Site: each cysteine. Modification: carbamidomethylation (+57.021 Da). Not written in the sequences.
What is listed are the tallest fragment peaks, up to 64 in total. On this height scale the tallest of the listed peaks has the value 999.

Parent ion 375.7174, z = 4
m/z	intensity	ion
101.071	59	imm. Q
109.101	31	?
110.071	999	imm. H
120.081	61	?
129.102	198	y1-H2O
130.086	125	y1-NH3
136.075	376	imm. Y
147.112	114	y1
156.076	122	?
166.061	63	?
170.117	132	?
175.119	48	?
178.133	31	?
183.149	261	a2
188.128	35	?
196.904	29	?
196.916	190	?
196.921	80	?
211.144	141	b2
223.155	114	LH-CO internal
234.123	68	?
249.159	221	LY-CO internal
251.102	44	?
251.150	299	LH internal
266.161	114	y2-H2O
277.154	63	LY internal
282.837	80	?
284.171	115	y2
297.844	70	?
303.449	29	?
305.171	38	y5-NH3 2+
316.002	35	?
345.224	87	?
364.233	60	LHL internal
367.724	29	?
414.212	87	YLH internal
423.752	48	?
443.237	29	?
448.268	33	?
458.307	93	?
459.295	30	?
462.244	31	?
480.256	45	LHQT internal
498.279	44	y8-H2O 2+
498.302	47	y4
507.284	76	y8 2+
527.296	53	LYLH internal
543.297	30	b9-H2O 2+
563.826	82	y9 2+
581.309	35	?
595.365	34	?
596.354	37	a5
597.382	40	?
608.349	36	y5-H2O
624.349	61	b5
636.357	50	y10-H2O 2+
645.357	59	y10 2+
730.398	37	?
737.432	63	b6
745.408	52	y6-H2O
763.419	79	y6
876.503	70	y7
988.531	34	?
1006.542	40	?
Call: PLYLHLHQTLHK (99%)
Mods: none; Formula: C71H110N20O16; Monoisotopic mass: 1498.8409 Da; Share of listed intensity explained: 71%; Cleavages seen: 8 of 11; Source protein: Axin interactor, dorsalization-associated protein (AIDA, Q96BJ3); Organism: Homo sapiens; Residues whose order the peaks leave open: P1-L2, H7-Q8, T9-L10

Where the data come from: Sample source (organism): Homo sapiens. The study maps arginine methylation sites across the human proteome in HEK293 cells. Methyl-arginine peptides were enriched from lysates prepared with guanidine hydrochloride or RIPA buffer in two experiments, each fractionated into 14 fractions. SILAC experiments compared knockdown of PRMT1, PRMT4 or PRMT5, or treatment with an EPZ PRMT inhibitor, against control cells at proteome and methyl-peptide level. The peptides result from digestion with trypsin. Fragmented using HCD.